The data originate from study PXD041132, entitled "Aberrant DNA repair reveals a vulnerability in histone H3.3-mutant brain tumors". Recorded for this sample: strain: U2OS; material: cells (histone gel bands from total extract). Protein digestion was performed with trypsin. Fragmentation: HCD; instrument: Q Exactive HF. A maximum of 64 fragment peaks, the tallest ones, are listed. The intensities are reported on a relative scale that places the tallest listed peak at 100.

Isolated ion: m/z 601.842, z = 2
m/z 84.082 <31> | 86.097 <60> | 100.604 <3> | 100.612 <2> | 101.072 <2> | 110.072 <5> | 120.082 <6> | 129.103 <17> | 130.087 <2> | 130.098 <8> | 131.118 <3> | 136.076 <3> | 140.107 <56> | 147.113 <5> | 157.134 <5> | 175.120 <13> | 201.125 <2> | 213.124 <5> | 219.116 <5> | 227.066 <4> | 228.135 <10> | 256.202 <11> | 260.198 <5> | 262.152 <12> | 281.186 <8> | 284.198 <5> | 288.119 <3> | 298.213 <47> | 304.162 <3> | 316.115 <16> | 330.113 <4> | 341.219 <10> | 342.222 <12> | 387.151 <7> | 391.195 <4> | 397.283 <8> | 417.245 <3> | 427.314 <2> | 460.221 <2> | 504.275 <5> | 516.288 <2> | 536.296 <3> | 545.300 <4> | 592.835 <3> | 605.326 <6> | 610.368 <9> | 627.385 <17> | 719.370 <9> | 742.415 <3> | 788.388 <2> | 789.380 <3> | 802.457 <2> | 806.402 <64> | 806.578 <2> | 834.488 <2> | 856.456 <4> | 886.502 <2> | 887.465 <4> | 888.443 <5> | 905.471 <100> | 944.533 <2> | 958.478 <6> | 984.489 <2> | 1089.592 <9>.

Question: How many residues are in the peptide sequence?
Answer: 10 amino acid residues.

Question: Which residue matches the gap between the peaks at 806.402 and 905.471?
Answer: Subtraction gives 99.069, which matches the residue mass of valine (V) (99.068).

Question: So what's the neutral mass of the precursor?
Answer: The expression (m/z − 1.00728) × 2 evaluates to 1201.669 Da.

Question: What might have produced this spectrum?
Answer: IK[Propionyl]VSNTLESR (confidence 0.90)

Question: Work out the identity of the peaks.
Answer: 86.097 Imm-L/I, 175.120 y1, 256.202 int(K[Propionyl]V-28), 262.152 y2, 281.186 b2-17, 284.198 int(K[Propionyl]V), 298.213 b2, 391.195 y3, 397.283 b3, 504.275 y4, 536.296 y9-18^2, 545.300 y9^2, 592.835 prec-18^2, 605.326 y5, 719.370 y6, 788.388 y7-18, 789.380 y7-17, 806.402 y7, 887.465 y8-18, 888.443 y8-17, 905.471 y8, 1089.592 y9

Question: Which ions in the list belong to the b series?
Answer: b2 and b3.